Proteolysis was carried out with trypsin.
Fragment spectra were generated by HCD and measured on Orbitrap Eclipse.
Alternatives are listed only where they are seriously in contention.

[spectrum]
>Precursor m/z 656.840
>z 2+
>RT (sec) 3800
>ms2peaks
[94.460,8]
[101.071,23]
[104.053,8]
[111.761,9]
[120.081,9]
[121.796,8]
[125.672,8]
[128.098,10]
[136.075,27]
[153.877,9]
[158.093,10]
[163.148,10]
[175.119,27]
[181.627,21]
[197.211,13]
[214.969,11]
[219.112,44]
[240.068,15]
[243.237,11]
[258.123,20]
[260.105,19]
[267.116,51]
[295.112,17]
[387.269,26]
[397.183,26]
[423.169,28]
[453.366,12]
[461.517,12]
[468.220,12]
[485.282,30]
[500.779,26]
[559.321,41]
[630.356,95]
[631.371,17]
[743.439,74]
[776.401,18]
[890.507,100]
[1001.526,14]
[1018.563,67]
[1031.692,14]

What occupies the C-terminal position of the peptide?
Arginine (R)

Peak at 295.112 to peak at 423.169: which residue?
The gap amounts to 128.057; the matching residue is glutamine (Q) at residue mass 128.059.

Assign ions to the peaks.
y_8 (890.507), y_6 (630.356), y_7 (743.439), y_9 (1018.563), a_2 (267.116), y_5 (559.321), b_3 (423.169), immonium Y (136.075), y_1 (175.119), y_9-H2O^2+ (500.779), y_3 (387.269), immonium Q (101.071), int. MQ (260.105), b_2 (295.112), y_1-NH3 (158.093), immonium F (120.081), immonium M (104.053)

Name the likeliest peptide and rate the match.
YMQFLAGDLVR (confidence 0.99)

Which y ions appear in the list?
y1, y3, y5, y6, y7, y8 and y9.

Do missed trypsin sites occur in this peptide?
None were missed.

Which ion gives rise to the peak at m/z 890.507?
m/z 890.507 corresponds to y_8, i.e. the last 8 residues (FLAGDLVR), charge 1+.